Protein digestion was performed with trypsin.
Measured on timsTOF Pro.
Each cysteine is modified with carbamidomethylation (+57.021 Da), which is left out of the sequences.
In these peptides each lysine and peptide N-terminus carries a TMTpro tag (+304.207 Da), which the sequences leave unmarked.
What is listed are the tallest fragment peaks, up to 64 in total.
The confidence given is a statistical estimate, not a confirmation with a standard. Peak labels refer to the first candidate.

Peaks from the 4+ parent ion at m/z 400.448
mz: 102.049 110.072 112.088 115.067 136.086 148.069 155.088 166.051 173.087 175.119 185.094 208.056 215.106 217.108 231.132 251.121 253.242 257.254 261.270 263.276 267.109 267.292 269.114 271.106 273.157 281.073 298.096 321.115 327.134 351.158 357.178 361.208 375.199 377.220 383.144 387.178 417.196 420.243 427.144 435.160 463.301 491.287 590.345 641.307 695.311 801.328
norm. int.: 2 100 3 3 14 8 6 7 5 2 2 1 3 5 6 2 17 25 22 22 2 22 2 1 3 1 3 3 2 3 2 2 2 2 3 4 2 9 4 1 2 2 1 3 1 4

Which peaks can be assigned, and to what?
175.119 = y1; 375.199 = y3; 641.307 = y5; 801.328 = y6; 420.243 = b1; 491.287 = b2; 590.345 = b3; 110.072 = Imm-H; 112.088 = Imm-R-NH3

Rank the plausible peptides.
DAVAHCHEAER
Reliability: near certain, 99%

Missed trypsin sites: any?
The peptide contains none.

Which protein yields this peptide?
E3 SUMO-protein ligase RanBP2 (Ranbp2, A0A8C2QC64), residues 183 to 193 (not unique: other genes encoding it, 1).